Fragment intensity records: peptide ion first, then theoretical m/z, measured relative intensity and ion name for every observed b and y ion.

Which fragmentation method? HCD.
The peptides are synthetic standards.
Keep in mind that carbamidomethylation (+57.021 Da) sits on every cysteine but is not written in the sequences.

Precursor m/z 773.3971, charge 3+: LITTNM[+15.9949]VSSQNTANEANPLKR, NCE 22
175.119 3 y1
227.175 41 b2
328.223 13 b3
429.271 1 b4
471.262 2 y8^2
513.351 2 y4
543.314 2 b5
557.304 2 y10^2
614.326 3 y11^2
627.394 1 y5
678.355 4 y12^2
690.349 4 b6
721.871 8 y13^2
765.387 54 y14^2
789.417 4 b7
814.921 33 y15^2
888.439 21 y16^2
941.516 4 y8
945.460 28 y17^2
995.984 28 y18^2
1012.553 2 y9
1046.508 100 y19^2
1103.050 3 y20^2

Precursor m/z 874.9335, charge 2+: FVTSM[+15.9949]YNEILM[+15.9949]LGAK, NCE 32
147.113 21 y1
218.150 12 y2
247.144 100 b2
275.171 60 y3
348.192 23 b3
388.255 54 y4
435.224 6 b4
535.291 51 y5
582.259 6 b5
648.375 67 y6
657.825 12 y11^2
701.341 6 y12^2
745.323 2 b6
761.459 41 y7
890.502 38 y8
988.408 6 b8
1004.544 69 y9
1101.492 6 b9
1167.608 79 y10
1314.643 18 y11
1401.675 21 y12
1502.723 24 y13

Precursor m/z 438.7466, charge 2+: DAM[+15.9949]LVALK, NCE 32
147.113 75 y1
187.071 50 b2
215.655 1 y4^2
260.197 47 y2
331.234 87 y3
334.107 66 b3
345.715 10 y6^2
381.233 6 y7^2
430.302 67 y4
447.191 12 b4
543.386 100 y5
546.259 6 b5
617.296 3 b6
690.422 57 y6
761.459 1 y7

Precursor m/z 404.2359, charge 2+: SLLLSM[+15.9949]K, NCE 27
147.113 2 y1
201.123 56 b2
294.148 8 y2
304.178 5 y5^2
314.207 12 b3
360.720 2 y6^2
381.180 38 y3
427.292 1 b4
494.264 48 y4
607.348 100 y5
720.432 1 y6

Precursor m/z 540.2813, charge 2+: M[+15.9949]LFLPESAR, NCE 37
175.119 14 y1
246.156 2 y2
261.127 37 b2
280.145 8 y5^2
333.188 17 y3
336.687 1 y6^2
408.195 44 b3
462.231 5 y4
521.279 1 b4
559.283 100 y5
672.367 39 y6
819.436 61 y7
932.520 7 y8

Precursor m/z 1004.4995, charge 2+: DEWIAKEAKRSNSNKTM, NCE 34
245.077 23 b2
379.201 7 y3
431.156 100 b3
544.240 24 b4
580.276 2 y5
615.277 11 b5
633.317 2 y11^2
697.364 13 y12^2
732.883 21 y13^2
758.381 4 b13^2
789.425 16 y14^2
815.403 13 b14^2
872.415 13 b7
879.450 57 b15^2
882.465 27 y15^2
929.974 22 b16^2
937.452 16 y8
943.452 6 b8
946.986 14 y16^2
1065.547 13 y9
1071.547 3 b9
1136.584 26 y10
1227.648 4 b10
1265.627 31 y11
1393.722 16 y12
1464.759 20 y13

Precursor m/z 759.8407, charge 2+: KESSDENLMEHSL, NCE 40
110.071 100 imm. H
132.102 2 y1
219.134 5 y2
258.145 9 b2
345.177 3 b3
356.193 27 y3
395.664 1 b7^2
452.206 1 b8^2
547.236 4 b5
616.276 5 y5
650.777 1 b11^2
676.278 3 b6
694.293 1 b12^2
729.360 2 y6
790.321 7 b7
843.403 1 y7
903.405 6 b8
972.445 1 y8
1034.446 3 b9
1163.489 4 b10
1261.536 1 y11

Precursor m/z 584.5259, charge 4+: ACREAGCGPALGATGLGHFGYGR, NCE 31
175.119 6 y1
232.140 4 y2
368.680 5 y6^2
397.191 7 y7^2
431.668 5 b8^2
452.225 12 y4
480.195 14 b9^2
482.243 16 y9^2
491.925 21 y15^3
515.713 14 b10^2
532.767 24 y10^2
568.286 16 y11^2
572.255 3 b11^2
596.797 100 y12^2
599.294 15 y5
645.277 8 b6
653.339 37 y13^2
688.857 20 y14^2
736.353 7 y6
737.383 15 y15^2
765.894 6 y16^2
793.374 21 y7
805.308 12 b7
862.329 29 b8
906.458 5 y8
963.480 9 y9
1030.419 13 b10
1064.527 5 y10
1192.586 5 y12

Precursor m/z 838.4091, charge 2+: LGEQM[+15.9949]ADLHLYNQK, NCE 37
147.113 41 y1
171.113 75 b2
275.171 38 y2
300.155 55 b3
389.214 81 y3
552.278 100 y4
665.362 78 y5
802.421 47 y6
915.505 40 y7
1030.532 33 y8
1101.569 49 y9

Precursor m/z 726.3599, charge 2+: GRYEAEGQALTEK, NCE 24
147.113 53 y1
214.130 16 b2
276.155 37 y2
377.203 97 y3
481.720 21 b9^2
561.324 24 y5
588.786 28 b11^2
706.315 54 b6
746.404 24 y7
891.396 31 b8
962.433 56 b9
1075.517 100 b10
1075.527 100 y10
1176.564 61 b11
1238.590 27 y11
1305.607 50 b12

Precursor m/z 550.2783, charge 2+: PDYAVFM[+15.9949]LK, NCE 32
147.113 10 y1
213.087 100 b2
260.197 10 y2
376.150 33 b3
407.232 15 y3
447.187 22 b4
546.256 7 b5
554.301 40 y4
653.369 32 y5
693.324 5 b6
724.406 41 y6
840.360 2 b7
887.470 48 y7
1002.496 54 y8

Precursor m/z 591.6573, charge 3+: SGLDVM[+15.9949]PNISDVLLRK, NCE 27
145.061 10 b2
147.113 1 y1
258.145 15 b3
265.195 1 y4^2
303.214 2 y2
314.729 2 y5^2
372.242 1 y6^2
373.172 22 b4
415.758 3 y7^2
416.298 3 y3
472.240 9 b5
472.300 1 y8^2
529.322 2 y9^2
577.848 88 y10^2
619.276 5 b6
628.450 6 y5
651.366 69 y11^2
700.900 40 y12^2
743.477 5 y6
758.414 100 y13^2
813.930 1 b15^2
814.956 13 y14^2
830.371 1 b8
830.509 12 y7
843.466 6 y15^2
943.594 3 y8
1057.636 1 y9
1145.514 1 b11
1154.689 19 y10
1301.725 1 y11

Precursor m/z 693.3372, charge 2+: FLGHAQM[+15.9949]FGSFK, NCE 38
147.113 100 y1
261.160 21 b2
294.181 76 y2
381.213 41 y3
438.235 52 y4
455.240 41 b4
526.277 16 b5
585.303 42 y5
654.336 19 b6
801.371 15 b7
931.434 22 y8

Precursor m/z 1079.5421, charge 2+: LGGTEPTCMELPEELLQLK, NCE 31
147.113 8 y1
171.113 7 b2
228.134 9 b3
260.197 13 y2
329.182 8 b4
388.255 17 y3
458.225 10 b5
501.340 15 y4
614.424 11 y5
743.466 3 y6
850.934 22 y14^2
969.562 100 y8
1076.439 4 b10
1082.646 27 y9
1189.523 8 b11
1211.688 20 y10
1342.729 17 y11
1502.759 12 y12
1700.860 20 y14